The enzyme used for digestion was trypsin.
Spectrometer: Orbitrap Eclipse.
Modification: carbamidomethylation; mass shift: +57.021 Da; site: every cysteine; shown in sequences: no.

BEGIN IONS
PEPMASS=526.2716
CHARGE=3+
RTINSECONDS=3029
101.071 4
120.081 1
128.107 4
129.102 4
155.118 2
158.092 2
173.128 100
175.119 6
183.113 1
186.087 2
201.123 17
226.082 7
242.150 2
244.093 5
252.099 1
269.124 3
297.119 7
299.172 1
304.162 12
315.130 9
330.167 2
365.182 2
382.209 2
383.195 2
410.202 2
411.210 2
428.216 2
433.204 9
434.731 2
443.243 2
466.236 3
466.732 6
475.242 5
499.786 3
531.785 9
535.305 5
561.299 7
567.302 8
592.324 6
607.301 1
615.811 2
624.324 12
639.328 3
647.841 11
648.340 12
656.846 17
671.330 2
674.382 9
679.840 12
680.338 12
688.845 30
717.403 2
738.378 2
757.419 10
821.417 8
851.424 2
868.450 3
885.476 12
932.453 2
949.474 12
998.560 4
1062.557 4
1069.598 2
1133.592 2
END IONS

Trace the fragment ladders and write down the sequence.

The precursor is at m/z 526.2716, its charge is 3+, and its neutral mass is 1575.793 Da.

y-ion series, C-terminus onward, starting at 19.018 (water plus a proton):
y1 175.119: +156.101 = R
y2 304.162: +129.043 = E
y3 433.204: +129.042 = E
y4 561.299: +128.095 = K
y5 674.382: +113.083 = L/I
y6 821.417: +147.035 = M(+15.99)
y7 949.474: +128.057 = Q
y8 1062.557: +113.083 = L/I
y9 1133.592: +71.035 = A
End of the y ladder to MH+: 443.21 = an unread stretch

The b series goes from the N-terminus, and its starting value is a proton (1.007):
b2 201.123: +200.116 = a mass that would fit L/I + S, or T + V
b3 330.167: +129.044 = E

From b 330.167, y 1133.592 and the neutral mass: 114.05 = N

These singly charged ions give only part of the sequence: [200.116]ENALQM(+15.99)LKEER. Read L as L or I.

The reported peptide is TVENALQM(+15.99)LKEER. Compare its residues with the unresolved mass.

Gap 200.116 -> TV (200.116)
Calculated mass 1575.793 Da; observed 1575.793 Da.

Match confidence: 0.99
Fragment annotation:
  175.119 y1+
  304.162 y2+
  433.204 y3+
  561.299 y4+
  674.382 y5+
  821.417 y6+
  411.210 y6++
  949.474 y7+
  475.242 y7++
  1062.557 y8+
  531.785 y8++
  1133.592 y9+
  567.302 y9++
  624.324 y10++
  688.845 y11++
  738.378 y12++
  201.123 b2+
  330.167 b3+
  158.092 y1-NH3+
  757.419 y6-CH4SO+
  885.476 y7-CH4SO+
  932.453 y7-NH3+
  443.243 y7-CH4SO++
  466.236 y7-H2O++
  466.732 y7-NH3++
  998.560 y8-CH4SO+
  499.786 y8-CH4SO++
  1069.598 y9-CH4SO+
  535.305 y9-CH4SO++
  592.324 y10-CH4SO++
  615.811 y10-NH3++
  656.846 y11-CH4SO++
  679.840 y11-H2O++
  680.338 y11-NH3++
  183.113 b2-H2O+
  173.128 a2+
  186.087 int. NA
  226.082 int. EN-H2O
  242.150 int. LQ
  244.093 int. EN
  297.119 int. ENA-H2O
  299.172 int. NAL
  315.130 int. ENA
  428.216 int. ENAL
  101.071 imm Q